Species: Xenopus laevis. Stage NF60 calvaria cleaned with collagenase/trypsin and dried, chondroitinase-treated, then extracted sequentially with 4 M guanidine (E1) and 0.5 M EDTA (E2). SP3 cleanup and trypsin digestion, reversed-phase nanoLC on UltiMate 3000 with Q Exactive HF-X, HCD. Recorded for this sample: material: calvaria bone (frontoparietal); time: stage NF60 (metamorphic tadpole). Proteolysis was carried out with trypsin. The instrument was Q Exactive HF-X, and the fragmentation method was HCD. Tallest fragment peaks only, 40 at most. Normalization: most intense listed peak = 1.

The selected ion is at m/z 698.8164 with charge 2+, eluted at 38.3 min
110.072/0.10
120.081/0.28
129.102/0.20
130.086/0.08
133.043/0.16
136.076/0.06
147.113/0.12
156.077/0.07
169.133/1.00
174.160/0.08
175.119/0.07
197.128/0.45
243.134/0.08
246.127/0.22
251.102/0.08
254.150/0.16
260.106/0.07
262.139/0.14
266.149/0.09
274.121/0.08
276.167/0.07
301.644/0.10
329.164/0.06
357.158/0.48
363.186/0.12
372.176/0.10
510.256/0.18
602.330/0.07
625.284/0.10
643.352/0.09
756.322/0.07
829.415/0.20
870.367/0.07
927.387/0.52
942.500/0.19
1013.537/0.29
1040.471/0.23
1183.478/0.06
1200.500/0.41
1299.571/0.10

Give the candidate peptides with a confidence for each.
1) PVC[+57.0215]IGNMDFTDK	0.99

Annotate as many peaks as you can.
| m/z | ion |
|---|---|
| 120.081 | imm(F) |
| 129.102 | y1-H2O |
| 130.086 | y1-NH3 |
| 133.043 | imm(C(cam)) |
| 147.113 | y1 |
| 169.133 | a2 |
| 197.128 | b2 |
| 246.127 | int C[+57.0215]I-CO |
| 260.106 | int VC[+57.0215] |
| 262.139 | y2 |
| 274.121 | int C[+57.0215]I |
| 329.164 | a3 |
| 357.158 | b3 |
| 363.186 | y3 |
| 510.256 | y4 |
| 625.284 | y5 |
| 756.322 | y6 |
| 870.367 | y7 |
| 927.387 | y8 |
| 1040.471 | y9 |
| 1183.478 | y10-NH3 |
| 1200.500 | y10 |
| 1299.571 | y11 |

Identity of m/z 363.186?
Identity of m/z 363.186: y3 - the last 3 residues (TDK), charge 1+.

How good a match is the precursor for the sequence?
That is an error of +1.4 ppm, since the calculated m/z is 698.8154.

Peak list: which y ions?
y1, y2, y3, y4, y5, y6, y7, y8, y9, y10 and y11.